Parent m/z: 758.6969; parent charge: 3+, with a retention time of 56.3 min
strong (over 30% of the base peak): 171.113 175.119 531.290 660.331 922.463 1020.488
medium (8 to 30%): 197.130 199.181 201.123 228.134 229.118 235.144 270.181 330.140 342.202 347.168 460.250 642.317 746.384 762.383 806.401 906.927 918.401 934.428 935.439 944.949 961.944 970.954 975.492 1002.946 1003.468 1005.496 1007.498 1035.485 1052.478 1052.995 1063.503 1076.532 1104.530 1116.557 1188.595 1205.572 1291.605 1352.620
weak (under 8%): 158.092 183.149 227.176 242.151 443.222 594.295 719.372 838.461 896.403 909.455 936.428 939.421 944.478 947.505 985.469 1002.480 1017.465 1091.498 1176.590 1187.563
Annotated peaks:
  175.119 y1 +R
  347.168 y3 +GD
  460.250 y4 +L
  531.290 y5 +A
  660.331 y6 +E
  922.463 y8 +YV
  1002.946 y16++
  1052.478 y17++ +V
  171.113 b2 +AV
  270.181 b3 +V
  975.492 b8
  1104.530 b9 +E
  1205.572 b10 +T
  1352.620 b11 +M[Oxidation]
  158.092 y1-NH3
  330.140 y3-NH3
  443.222 y4-NH3
  642.317 y6-H2O
  1005.496 y9-CH4SO
  970.954 y16-CH4SO++
  1020.488 y17-CH4SO++
  1187.563 b10-H2O
  594.295 b10-H2O++
  1076.532 a9
  201.123 int VE-CO
  228.134 int VQ
  229.118 int VE
  242.151 int ALG
Suggested sequence: AVVQYREEETM[Oxidation]YVEALGDR
Probability correct: 0.99
Molecular formula: C97H152N26O35S | Calculated monoisotopic mass: 2273.0634 Da | Intensity explained: 63% | Backbone bonds with an ion: 11 of 18 | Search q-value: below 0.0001 | Order not fixed by the main ion series: A1-V2, Q4-E8, Y12-V13, G17-D18

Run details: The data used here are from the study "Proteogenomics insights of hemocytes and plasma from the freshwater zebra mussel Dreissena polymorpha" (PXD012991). The sample comes from Dreissena polymorpha. Cleaved with trypsin. MS/MS acquired on Q Exactive.